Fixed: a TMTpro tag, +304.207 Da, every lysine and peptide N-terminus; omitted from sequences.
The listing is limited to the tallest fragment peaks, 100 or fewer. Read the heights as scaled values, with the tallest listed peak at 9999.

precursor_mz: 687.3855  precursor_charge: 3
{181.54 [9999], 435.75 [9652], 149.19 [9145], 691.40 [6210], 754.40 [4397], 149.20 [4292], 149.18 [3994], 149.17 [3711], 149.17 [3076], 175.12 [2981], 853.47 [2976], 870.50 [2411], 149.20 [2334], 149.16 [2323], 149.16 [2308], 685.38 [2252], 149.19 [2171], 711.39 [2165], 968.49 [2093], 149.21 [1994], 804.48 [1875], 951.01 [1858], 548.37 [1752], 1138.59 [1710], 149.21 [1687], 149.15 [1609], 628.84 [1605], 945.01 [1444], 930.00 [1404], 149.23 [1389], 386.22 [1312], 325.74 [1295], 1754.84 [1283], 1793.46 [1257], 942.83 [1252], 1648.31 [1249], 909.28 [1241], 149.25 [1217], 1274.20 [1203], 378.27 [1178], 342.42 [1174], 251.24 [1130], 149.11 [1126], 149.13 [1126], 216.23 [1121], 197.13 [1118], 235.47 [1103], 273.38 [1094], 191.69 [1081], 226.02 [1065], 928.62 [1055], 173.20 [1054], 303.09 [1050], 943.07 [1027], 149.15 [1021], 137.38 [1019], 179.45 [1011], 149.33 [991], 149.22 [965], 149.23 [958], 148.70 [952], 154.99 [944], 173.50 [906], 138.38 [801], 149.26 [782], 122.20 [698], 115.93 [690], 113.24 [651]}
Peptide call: SLADLTAVDVPTRQNR - very likely, 90%
Modifications: only the fixed ones; Elemental formula: C81[13C]7H151N25[15N]2O29; Calculated mass: 2059.1347 Da; Explained intensity: 30%; Backbone bonds with an ion: 5 of 15; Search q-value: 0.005; From protein: NADH dehydrogenase [ubiquinone] iron-sulfur protein 3, mitochondrial (Ndufs3, Q9DCT2); Protein positions: 109-124; Taxon: Mus musculus; Observed mass: 2059.135 Da; Stretches of unproven order: S1-D4, T6-D9, P11-N15
Annotated peaks:
| m/z | ion |
|---|---|
| 175.12 | y1 |
| 386.22 | y6++ |
| 435.75 | y7++ |
| 548.37 | a3 |
| 628.84 | y11++ |
| 685.38 | y12++ |
| 691.40 | b4 |
| 754.40 | y6-NH3 |
| 804.48 | b5 |
| 853.47 | y7-NH3 |
| 870.50 | y7 |
| 968.49 | y8-NH3 |
| 1138.59 | y10-NH3 |

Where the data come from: Taxon: Mus musculus. Cortex synaptic (Triton-insoluble) fraction; urea/thiourea extraction, barocycler trypsin digestion, TMTpro 16plex labelling, high-pH reversed-phase fractionation with concatenation; nanoLC C18 on Orbitrap Eclipse with FAIMS (CV -45/-60/-75), HCD MS2. Sample details: strain: Ts65Dn x B6C3F1 offspring; material: cerebral cortex synaptic fraction; extract: Triton-insoluble synaptic fraction. Enzymatic digestion was performed using trypsin.